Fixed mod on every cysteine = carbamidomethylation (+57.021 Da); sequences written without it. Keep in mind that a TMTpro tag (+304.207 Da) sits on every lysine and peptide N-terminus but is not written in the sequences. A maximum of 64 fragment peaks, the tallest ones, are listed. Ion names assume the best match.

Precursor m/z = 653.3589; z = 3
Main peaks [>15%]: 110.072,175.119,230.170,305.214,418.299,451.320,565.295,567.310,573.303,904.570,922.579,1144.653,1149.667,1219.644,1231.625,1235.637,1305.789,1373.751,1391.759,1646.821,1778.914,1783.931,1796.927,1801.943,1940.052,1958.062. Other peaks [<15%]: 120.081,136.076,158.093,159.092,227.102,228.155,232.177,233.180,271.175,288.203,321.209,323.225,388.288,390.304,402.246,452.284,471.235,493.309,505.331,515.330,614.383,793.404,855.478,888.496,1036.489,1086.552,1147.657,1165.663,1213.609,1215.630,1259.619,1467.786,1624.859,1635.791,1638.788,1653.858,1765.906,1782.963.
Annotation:
- y1+, 175.119
- y2+, 288.203
- y4+, 922.579
- y6+, 1165.663
- y8+, 1391.759
- b1+, 452.284
- b2+, 567.310
- b4+, 793.404
- b6+, 1036.489
- y1-NH3+, 158.093
- y2-NH3+, 271.175
- y4-H2O+, 904.570
- y6-H2O+, 1147.657
- y8-H2O+, 1373.751
- precursor+, 1958.062
- imm. F, 120.081
- imm. W, 159.092
- intact tag, 305.214
Assignment: FDPEQDKW(ox)IR
Assignment confidence: highly likely, 90%
Mods: oxidation on W8
Monoisotopic mass: 1957.0555 Da
Error: -0.3 ppm
Intensity explained: 34%
Bond coverage: 6 of 9
Protein: Titin (TTN, A0A9F5I8Y1)
Observed mass: 1957.055 Da
Order not fixed by the main ion series: P3-E4, Q5-D6, K7-W8

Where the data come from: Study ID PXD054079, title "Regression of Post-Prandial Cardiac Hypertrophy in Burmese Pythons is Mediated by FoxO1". The sample under study is from Python bivittatus. Recorded for this sample: material: heart ventricle tissue; mixed: pooled feeding timepoints (TMT multiplex). The proteins had been digested by trypsin. Data acquired on Q Exactive HF-X. The peak lists were processed by MaxQuant, which moves fragments of known charge to their 1+ m/z.